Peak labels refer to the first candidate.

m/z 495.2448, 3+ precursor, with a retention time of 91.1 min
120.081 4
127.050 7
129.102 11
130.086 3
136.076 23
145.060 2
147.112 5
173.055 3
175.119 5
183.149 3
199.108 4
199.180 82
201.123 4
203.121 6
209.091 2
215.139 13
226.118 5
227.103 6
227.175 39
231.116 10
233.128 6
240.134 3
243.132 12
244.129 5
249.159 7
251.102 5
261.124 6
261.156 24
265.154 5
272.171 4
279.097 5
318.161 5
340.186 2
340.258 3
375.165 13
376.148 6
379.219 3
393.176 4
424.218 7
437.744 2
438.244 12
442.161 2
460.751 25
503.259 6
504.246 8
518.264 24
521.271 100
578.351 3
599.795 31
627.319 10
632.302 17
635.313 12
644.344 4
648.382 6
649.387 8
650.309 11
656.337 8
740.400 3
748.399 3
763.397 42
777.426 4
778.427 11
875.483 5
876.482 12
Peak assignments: 175.12: y1, 272.17: y2, 644.34: y5, 379.22: y6²⁺, 460.75: y7²⁺, 518.26: y8²⁺, 599.80: y9²⁺, 656.34: y10²⁺, 173.06: b2, 627.32: y5-NH3, 740.40: y6-NH3, 145.06: a2, 136.08: imm Y
Best match: GDLYDYISERPR
Confidence: secure, 99%
PTMs: none | Chemical formula: C65H98N18O22 | Theoretical neutral mass: 1482.7103 Da | Precursor mass error: +1.5 ppm | Intensity explained: 20% | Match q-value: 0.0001 | Protein match: NUAK family SNF1-like kinase 2 (Nuak2, Q8BZN4) | Precursor neutral mass: 1482.713 Da | Order taken from the database: G1-D2, S8-R10

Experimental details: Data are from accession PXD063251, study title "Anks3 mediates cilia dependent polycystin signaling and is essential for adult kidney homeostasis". Taxon: Mus musculus. The sample: strain: Pkd1 flox/flox; Pax8rtTA; TetOCre; material: primary kidney cell culture; extract: anti-Anks3 immunoprecipitate, 75 kDa gel band. Digestion was done with trypsin. Recorded on Q Exactive Plus.